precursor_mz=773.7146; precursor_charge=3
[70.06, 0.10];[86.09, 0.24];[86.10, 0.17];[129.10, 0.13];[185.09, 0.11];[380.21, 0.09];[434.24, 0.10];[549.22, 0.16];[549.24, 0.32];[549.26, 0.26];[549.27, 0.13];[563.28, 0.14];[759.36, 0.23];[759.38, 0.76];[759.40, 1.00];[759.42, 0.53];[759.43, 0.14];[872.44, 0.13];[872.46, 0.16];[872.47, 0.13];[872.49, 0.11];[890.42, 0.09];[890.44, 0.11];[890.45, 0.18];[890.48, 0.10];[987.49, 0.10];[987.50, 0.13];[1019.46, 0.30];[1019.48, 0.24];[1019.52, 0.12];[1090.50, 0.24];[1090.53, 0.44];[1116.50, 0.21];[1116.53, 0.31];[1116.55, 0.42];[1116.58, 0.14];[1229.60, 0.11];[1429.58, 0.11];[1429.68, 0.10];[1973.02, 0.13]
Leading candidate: HADPQPLLDEIAEMPVESATR
Match confidence: secure
Calculated mass: 2318.1213 Da; Precursor mass error: +0.3 ppm; Intensity explained: 51%; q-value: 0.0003; Precursor neutral mass: 2318.122 Da; Residues whose order the peaks leave open: H1-Q5, P6-L7, P15-V16, S18-R21
Assigned peaks:
[70.06, 0.10] [imm P];[86.09, 0.24] [imm L/I];[86.10, 0.17] [?];[129.10, 0.13] [?];[185.09, 0.11] [?];[380.21, 0.09] [y7^2];[434.24, 0.10] [y4];[549.22, 0.16] [?];[549.24, 0.32] [b5];[549.26, 0.26] [?];[549.27, 0.13] [?];[563.28, 0.14] [y5];[759.36, 0.23] [?];[759.38, 0.76] [b7];[759.40, 1.00] [y7];[759.42, 0.53] [?];[759.43, 0.14] [?];[872.44, 0.13] [y8-H2O];[872.46, 0.16] [b8];[872.47, 0.13] [?];[872.49, 0.11] [?];[890.42, 0.09] [?];[890.44, 0.11] [y8];[890.45, 0.18] [?];[890.48, 0.10] [?];[987.49, 0.10] [b9];[987.50, 0.13] [?];[1019.46, 0.30] [?];[1019.48, 0.24] [y9];[1019.52, 0.12] [?];[1090.50, 0.24] [?];[1090.53, 0.44] [y10];[1116.50, 0.21] [?];[1116.53, 0.31] [b10];[1116.55, 0.42] [?];[1116.58, 0.14] [?];[1229.60, 0.11] [b11];[1429.58, 0.11] [?];[1429.68, 0.10] [b13];[1973.02, 0.13] [?]

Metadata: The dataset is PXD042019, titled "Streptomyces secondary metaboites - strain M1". Derived from Streptomyces globisporus. Mycelium sonicated in ammonium bicarbonate, TCA/acetone precipitation, reduction, alkylation, trypsin/Lys-C digestion; microflow C18 LC (90 min gradient) on TripleTOF 5600, positive ESI, data-dependent acquisition. Sample details: strain: M1 (rhizosphere isolate); material: mycelium (intracellular proteins); time: 3 days; extract: tryptic/Lys-C peptides of TCA-precipitated protein. Proteins were subjected to digestion with trypsin. Note that the instrument was TripleTOF 5600.